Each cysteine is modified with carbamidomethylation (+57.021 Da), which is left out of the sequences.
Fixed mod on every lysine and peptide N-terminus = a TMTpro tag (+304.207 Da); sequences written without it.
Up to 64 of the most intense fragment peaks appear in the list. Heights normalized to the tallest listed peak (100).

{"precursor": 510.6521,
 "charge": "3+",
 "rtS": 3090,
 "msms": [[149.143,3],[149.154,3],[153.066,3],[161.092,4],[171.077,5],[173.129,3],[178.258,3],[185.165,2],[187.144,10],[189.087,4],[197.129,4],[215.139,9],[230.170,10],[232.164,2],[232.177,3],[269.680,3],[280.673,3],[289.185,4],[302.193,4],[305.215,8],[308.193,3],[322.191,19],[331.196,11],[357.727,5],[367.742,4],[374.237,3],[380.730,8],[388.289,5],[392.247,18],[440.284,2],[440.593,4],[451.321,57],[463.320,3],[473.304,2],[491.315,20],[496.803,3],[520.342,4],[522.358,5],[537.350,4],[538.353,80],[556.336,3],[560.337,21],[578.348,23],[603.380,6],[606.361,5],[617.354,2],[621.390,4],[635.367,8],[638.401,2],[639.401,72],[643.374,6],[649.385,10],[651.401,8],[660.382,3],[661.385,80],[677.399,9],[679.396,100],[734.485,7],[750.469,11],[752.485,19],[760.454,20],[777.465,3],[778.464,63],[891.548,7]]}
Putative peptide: SVSTVLTSK (confidence 99%)
Modifications: only the fixed ones
Elemental formula: C55[13C]14H122N12[15N]4O21
Calculated mass: 1528.9322 Da
Precursor error: +1.5 ppm
Matched intensity: 79%
Cleavages seen: 8 of 8
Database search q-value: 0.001
Peak annotations: 451.321 (y1), 538.353 (y2), 269.680 (y2^2), 639.401 (y3), 752.485 (y4), 392.247 (b1), 491.315 (b2), 578.348 (b3), 679.396 (b4), 778.464 (b5), 891.548 (b6), 520.342 (y2-H2O), 621.390 (y3-H2O), 367.742 (y4-H2O^2), 473.304 (b2-H2O), 560.337 (b3-H2O), 661.385 (b4-H2O), 760.454 (b5-H2O), 463.320 (a2), 651.401 (a4), 750.469 (a5), 161.092 (internal ST-CO), 171.077 (internal ST-H2O), 187.144 (internal LT-CO), 189.087 (internal ST), 197.129 (internal LT-H2O), 215.139 (internal LT), 305.215 (tag ion)

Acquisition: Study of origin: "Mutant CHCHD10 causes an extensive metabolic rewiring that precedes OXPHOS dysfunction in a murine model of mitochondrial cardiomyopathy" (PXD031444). Sample source (organism): Mus musculus. Sample details: material: heart. The proteins were cleaved with trypsin. Precursors were fragmented using HCD; instrument: Orbitrap Fusion Lumos.